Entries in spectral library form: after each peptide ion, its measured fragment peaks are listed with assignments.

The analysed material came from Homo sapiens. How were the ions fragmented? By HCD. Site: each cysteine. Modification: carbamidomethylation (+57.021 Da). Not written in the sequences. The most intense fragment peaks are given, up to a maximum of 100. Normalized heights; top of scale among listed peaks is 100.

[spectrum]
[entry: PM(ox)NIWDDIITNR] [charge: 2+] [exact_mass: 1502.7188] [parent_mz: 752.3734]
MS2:
111.880|3
120.082|11
129.103|7
136.076|21
147.114|9
148.881|4
153.103|8
157.497|4
168.326|5
173.129|10
175.120|11 <y(1)>
176.039|5
181.097|21 <b(2)-CH4SO>
201.124|6
220.622|4
226.085|5
245.097|53 <b(2)>
255.651|5
275.127|5
289.162|9 <y(2)>
295.140|9 <b(3)-CH4SO>
332.408|6
359.138|29 <b(3)>
380.233|5
390.211|12 <y(3)>
408.225|6 <b(4)-CH4SO>
444.229|30 <a(4)>
472.223|33 <b(4)>
503.301|9 <y(4)>
511.641|6
616.382|10 <y(5)>
720.367|25 <prec-CH4SO^2>
731.412|32 <y(6)>
734.315|23
799.386|8
846.433|61 <y(7)>
1015.492|8 <y(8)-NH3>
1032.514|100 <y(8)>
1034.534|9
1106.567|10
1123.565|8
1145.589|10 <y(9)>
1146.622|8
1161.797|8
1259.648|51 <y(10)>
1387.731|8
ID confidence: 0.99

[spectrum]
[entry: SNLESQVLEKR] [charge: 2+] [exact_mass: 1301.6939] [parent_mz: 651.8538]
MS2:
115.050|5
129.102|4
136.076|2
157.061|9
158.092|1 <y(1)-NH3>
167.044|2
174.087|5 <a(2)>
175.119|30 <y(1)>
185.056|7 <b(2)-NH3>
190.037|2
190.053|36
192.049|2
199.071|4
200.139|2 <NL-CO internal>
202.082|100 <b(2)>
215.139|5 <LE-CO internal>
216.098|5 <SQ internal>
228.134|2 <NL internal>
240.134|2
243.134|8 <LE internal>
249.159|1
252.133|2
255.097|4
257.160|2
270.145|13
274.187|4
287.170|5 <a(3)>
297.154|2 <b(3)-H2O>
298.138|8 <b(3)-NH3>
303.180|2
303.214|34 <y(2)>
315.132|1
315.166|30 <b(3)>
319.096|5
327.128|2
330.166|2 <LES internal>
345.224|7
355.069|4
357.174|2 <NLE internal>
359.029|8
381.175|2
385.169|2
388.116|11
399.186|5
406.127|4
416.214|4 <a(4)>
416.261|4
426.202|3 <b(4)-H2O>
427.186|8 <b(4)-NH3>
429.088|2
430.257|7 <y(7)^2>
430.753|2
432.257|14 <y(3)>
444.208|10 <b(4)>
485.771|2 <y(8)-H2O^2>
486.272|4
487.185|7
487.298|2
494.774|8 <y(8)^2>
513.230|2 <b(5)-H2O>
514.216|2 <b(5)-NH3>
528.316|2 <y(4)-NH3>
531.238|2 <b(5)>
533.307|2
542.308|4 <y(9)-H2O^2>
545.340|32 <y(4)>
551.317|24 <y(9)^2>
558.305|1
574.331|17
600.328|2
608.339|8 <y(10)^2>
613.823|5
624.260|2
625.342|15
625.825|2
627.353|1
628.342|1
634.836|2
642.846|7 <prec-H2O^2>
643.345|15 <prec-NH3^2>
644.414|25 <y(5)>
692.318|2
712.376|17
730.377|4 <a(7)>
731.390|2
741.339|4 <b(7)-NH3>
758.365|4 <b(7)>
760.348|2
772.465|24 <y(6)>
778.353|7
839.385|5
842.477|7 <y(7)-NH3>
859.498|83 <y(7)>
970.533|6 <y(8)-H2O>
971.525|7
988.539|59 <y(8)>
1027.511|4
1028.514|7
1093.489|2
1101.623|17 <y(9)>
ID confidence: 0.99